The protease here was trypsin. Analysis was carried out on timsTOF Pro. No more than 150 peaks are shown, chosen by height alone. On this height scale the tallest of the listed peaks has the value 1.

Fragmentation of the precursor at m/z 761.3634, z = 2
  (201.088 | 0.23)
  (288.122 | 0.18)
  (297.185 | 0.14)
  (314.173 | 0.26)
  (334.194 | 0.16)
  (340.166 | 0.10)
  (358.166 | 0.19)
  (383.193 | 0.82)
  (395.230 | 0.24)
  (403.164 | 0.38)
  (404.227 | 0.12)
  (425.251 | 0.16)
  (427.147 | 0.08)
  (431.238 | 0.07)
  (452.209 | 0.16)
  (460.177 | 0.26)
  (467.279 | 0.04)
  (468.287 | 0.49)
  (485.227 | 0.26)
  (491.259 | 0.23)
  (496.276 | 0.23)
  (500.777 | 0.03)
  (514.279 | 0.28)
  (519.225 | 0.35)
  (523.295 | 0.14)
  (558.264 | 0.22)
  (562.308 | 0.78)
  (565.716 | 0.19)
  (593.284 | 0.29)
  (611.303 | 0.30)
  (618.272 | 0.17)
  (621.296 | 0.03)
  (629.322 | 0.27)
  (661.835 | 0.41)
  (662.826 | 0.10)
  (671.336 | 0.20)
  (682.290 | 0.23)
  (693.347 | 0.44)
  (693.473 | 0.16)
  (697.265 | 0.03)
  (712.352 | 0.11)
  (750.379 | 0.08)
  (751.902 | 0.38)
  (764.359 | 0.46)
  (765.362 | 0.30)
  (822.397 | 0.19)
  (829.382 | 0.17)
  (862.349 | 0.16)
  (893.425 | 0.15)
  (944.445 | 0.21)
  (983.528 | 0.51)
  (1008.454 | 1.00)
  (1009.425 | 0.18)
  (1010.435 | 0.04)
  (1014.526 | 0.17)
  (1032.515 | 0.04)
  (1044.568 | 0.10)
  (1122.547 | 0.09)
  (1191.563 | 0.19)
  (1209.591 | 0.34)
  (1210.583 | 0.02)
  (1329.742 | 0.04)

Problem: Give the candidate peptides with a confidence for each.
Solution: AELSLDEAMASAWK - 99%

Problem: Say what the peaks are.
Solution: 201.088 is b2 | 314.173 is b3 | 358.166 is internal-LDE | 383.193 is b4-H2O | 403.164 is internal-EAMA | 404.227 is y3 | 491.259 is y4 | 496.276 is b5-H2O | 514.279 is b5 | 562.308 is y5 | 611.303 is b6-H2O | 629.322 is b6 | 693.347 is y6 | 829.382 is b8 | 893.425 is y8 | 1008.454 is y9 | 1191.563 is y11-NH3

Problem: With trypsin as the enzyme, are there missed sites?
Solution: None were missed.

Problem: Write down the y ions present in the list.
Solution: y3, y4, y5, y6, y8 and y9.

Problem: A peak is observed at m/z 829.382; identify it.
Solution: Identity of m/z 829.382: b8 - the first 8 residues (AELSLDEA), charge 1+.